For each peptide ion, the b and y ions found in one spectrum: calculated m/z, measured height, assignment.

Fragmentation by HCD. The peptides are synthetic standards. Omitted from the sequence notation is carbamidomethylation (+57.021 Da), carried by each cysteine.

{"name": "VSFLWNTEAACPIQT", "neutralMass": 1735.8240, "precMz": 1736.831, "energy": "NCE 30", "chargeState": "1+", "ions": [[248.124, 290, "y2"], [334.176, 190, "b3"], [447.260, 360, "b4"], [458.261, 999, "y4"], [618.292, 909, "y5"], [633.340, 460, "b5"], [747.382, 260, "b6"], [848.430, 130, "b7"], [977.473, 240, "b8"], [1048.510, 370, "b9"], [1119.547, 280, "b10"]]}

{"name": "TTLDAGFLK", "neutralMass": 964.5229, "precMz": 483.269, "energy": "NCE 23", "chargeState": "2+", "ions": [[147.113, 30, "y1"], [203.103, 420, "b2"], [260.197, 30, "y2"], [382.221, 60, "y7++"], [431.214, 20, "b4"], [432.745, 50, "y8++"], [464.287, 50, "y4"], [535.324, 140, "y5"], [650.351, 410, "y6"], [763.435, 999, "y7"], [864.483, 110, "y8"]]}

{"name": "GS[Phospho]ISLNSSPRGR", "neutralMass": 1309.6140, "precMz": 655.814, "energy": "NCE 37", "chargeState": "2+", "ions": [[175.119, 509, "y1"], [232.140, 529, "y2"], [330.183, 220, "y6++"], [387.204, 370, "y7++"], [443.746, 569, "y8++"], [485.294, 470, "y4"], [487.262, 999, "y9++"], [543.804, 579, "y10++"], [572.326, 370, "y5"], [659.358, 629, "y6"], [773.401, 799, "y7"], [886.485, 450, "y8"], [973.517, 659, "y9"]]}

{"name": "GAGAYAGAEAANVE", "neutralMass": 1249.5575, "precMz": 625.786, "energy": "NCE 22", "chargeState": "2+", "ions": [[129.066, 20, "b2"], [148.060, 859, "y1"], [186.087, 100, "b3"], [247.129, 539, "y2"], [257.124, 250, "b4"], [361.172, 120, "y3"], [420.188, 290, "b5"], [432.209, 80, "y4"], [491.225, 300, "b6"], [503.246, 140, "y5"], [548.246, 50, "b7"], [619.283, 160, "b8"], [632.289, 100, "y6"], [703.326, 30, "y7"], [748.326, 170, "b9"], [760.347, 90, "y8"], [819.363, 210, "b10"], [831.384, 110, "y9"], [890.400, 270, "b11"], [994.448, 50, "y10"], [1004.443, 999, "b12"], [1103.512, 350, "b13"]]}

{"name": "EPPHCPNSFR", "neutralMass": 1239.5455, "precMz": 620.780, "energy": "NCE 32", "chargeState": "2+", "ions": [[175.119, 80, "y1"], [227.103, 50, "b2"], [322.187, 20, "y2"], [324.155, 10, "b3"], [390.677, 10, "y6++"], [409.219, 30, "y3"], [459.206, 200, "y7++"], [461.214, 10, "b4"], [507.732, 380, "y8++"], [523.262, 20, "y4"], [556.259, 490, "y9++"], [620.315, 999, "y5"], [780.346, 549, "y6"], [917.405, 220, "y7"], [1014.457, 519, "y8"]]}